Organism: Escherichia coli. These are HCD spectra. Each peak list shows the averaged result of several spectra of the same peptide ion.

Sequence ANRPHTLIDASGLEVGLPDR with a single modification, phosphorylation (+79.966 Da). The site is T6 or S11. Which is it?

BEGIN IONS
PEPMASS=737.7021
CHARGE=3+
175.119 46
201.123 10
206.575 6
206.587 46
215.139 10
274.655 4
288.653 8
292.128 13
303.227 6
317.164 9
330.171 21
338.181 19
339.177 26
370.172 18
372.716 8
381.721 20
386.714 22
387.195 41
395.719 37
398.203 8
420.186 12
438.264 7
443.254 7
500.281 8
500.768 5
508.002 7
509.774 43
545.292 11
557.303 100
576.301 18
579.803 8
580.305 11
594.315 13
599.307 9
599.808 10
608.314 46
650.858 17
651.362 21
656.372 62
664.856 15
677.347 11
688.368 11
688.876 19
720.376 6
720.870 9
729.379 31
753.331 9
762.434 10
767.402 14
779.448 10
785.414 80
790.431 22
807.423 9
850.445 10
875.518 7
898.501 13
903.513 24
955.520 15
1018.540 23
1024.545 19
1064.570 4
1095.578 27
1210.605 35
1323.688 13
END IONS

S11 is the modified position, so the peptide reads ANRPHTLIDAS[+79.9663]GLEVGLPDR. The signal assigned to b6^2 at 339.177, b7^2 at 395.719 and b9^2 at 509.774 is compatible with S11 and not with T6.

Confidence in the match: 0.99
Labelled peaks:
y1	175.119
y3	387.195
y4	500.281
y5	557.303
y6	656.372
y7	785.414
y8	898.501
y9	955.520
b5	576.301
b5^2	288.653
b6	677.347
b6^2	339.177
b7	790.431
b7^2	395.719
b8	903.513
b9	1018.540
b9^2	509.774
b10^2	545.292
y3-17	370.172
y7-18	767.402
y10-98	1024.545
y11-98	1095.578
y12-98	1210.605
y13-98	1323.688
b6-18^2	330.171
b7-18^2	386.714
b8-18^2	443.254
b9-18^2	500.768
b11-98^2	579.803
b12-98^2	608.314
b13-98^2	664.856
b14-98^2	729.379
b16-98^2	807.423
a7	762.434
a8	875.518
int(TL)	215.139
b11-98^2 isotope	580.305